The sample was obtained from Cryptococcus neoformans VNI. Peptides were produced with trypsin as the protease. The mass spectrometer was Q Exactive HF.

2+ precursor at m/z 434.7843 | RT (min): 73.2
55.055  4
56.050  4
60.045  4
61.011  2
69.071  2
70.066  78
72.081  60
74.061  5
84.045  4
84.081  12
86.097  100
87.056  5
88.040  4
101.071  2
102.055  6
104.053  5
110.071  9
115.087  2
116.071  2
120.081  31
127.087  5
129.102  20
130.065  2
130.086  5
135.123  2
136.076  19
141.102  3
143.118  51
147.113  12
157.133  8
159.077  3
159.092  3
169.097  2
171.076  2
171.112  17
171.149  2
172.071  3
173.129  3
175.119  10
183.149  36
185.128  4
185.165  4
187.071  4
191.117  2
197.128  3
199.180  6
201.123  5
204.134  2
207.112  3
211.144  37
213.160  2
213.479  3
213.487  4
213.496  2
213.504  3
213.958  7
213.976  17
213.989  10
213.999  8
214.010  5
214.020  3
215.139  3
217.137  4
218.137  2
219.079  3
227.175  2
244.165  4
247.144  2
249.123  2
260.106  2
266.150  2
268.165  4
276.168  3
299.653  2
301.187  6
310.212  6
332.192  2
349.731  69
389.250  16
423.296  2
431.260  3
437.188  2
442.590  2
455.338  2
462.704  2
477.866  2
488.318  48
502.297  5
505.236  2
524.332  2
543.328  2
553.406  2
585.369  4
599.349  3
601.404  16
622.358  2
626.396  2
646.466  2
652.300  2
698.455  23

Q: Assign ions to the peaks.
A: y1 (175.119), y2 (276.168), y3 (389.250), y4 (488.318), y5 (601.404), y6 (698.455), y6^2+ (349.731), b2 (171.112), b3 (268.165), a2 (143.118), internal LP-CO (183.149), internal LV-CO (185.165), internal IT-H2O (197.128), internal LP (211.144), internal LV (213.160), internal IT (215.139), internal PLV (310.212), internal LPLV (423.296), immonium P (70.066), immonium V (72.081), immonium T (74.061), immonium L/I (86.097)

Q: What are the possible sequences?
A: GLPLVITR 99%

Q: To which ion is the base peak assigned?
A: That peak, m/z 86.097, is immonium L/I: the immonium ion of leucine or isoleucine.

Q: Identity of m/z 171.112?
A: The peak at m/z 171.112 is assigned to b2, which represents the first 2 residues (GL), charge 1+.

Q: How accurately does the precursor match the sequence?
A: The error is -0.2 ppm relative to the theoretical m/z of 434.7844.

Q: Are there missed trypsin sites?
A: Zero missed sites.